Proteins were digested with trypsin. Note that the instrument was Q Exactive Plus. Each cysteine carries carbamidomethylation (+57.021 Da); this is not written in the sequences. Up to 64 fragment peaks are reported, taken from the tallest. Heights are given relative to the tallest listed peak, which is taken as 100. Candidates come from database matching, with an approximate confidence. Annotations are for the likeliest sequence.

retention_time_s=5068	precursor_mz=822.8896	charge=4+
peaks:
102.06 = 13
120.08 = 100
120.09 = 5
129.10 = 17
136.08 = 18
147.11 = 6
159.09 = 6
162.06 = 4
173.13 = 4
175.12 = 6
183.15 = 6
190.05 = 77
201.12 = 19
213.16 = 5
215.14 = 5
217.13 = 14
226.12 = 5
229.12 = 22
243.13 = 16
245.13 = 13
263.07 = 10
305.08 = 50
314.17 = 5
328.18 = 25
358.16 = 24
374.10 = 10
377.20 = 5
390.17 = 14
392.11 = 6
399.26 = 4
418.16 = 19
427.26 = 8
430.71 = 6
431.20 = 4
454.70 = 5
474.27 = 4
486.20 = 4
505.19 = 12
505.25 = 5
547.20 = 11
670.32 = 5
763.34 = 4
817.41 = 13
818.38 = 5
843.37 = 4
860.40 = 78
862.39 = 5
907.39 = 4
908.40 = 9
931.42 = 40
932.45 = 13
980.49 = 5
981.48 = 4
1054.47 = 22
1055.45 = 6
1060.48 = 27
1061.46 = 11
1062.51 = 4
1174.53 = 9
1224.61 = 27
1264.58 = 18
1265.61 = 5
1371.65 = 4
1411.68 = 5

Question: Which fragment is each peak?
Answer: E immonium = 102.06, F immonium = 120.08, y1-H2O = 129.10, y1 = 147.11, a1 = 162.06, internal SI-CO = 173.13, b1 = 190.05, internal SI = 201.12, internal LE-CO = 215.14, internal FP-CO = 217.13, internal DL = 229.12, internal LE = 243.13, internal FP = 245.13, internal DM[+15.9949] = 263.07, b2 = 305.08, internal LEA = 314.17, internal DLE = 358.16, internal EDM[+15.9949]-H2O = 374.10, y3 = 377.20, a3 = 390.17, internal EDM[+15.9949] = 392.11, b3 = 418.16, y7²⁺ = 430.71, internal LEDM[+15.9949] = 505.19, y4 = 505.25, b4 = 547.20, y6 = 763.34, parent-H2O⁴⁺ = 818.38, y7-NH3 = 843.37, y7 = 860.40, b7 = 907.39, y8 = 931.42, b8 = 1054.47, y9 = 1060.48, b10 = 1264.58, y23²⁺ = 1371.65, b11 = 1411.68

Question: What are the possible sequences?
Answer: [+42.0106]-M[+15.9949]DLEFGRFPIFSILEDM[+15.9949]LEAPEEQTEK, probability 0.99

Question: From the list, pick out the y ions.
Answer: y1, y3, y4, y6, y7, y8, y9 and y23.

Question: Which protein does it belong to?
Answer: 17.7 kDa class II heat shock protein (HSP17.7, O81822), residues 1 to 27.

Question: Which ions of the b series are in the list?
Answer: b1, b2, b3, b4, b7, b8, b10 and b11.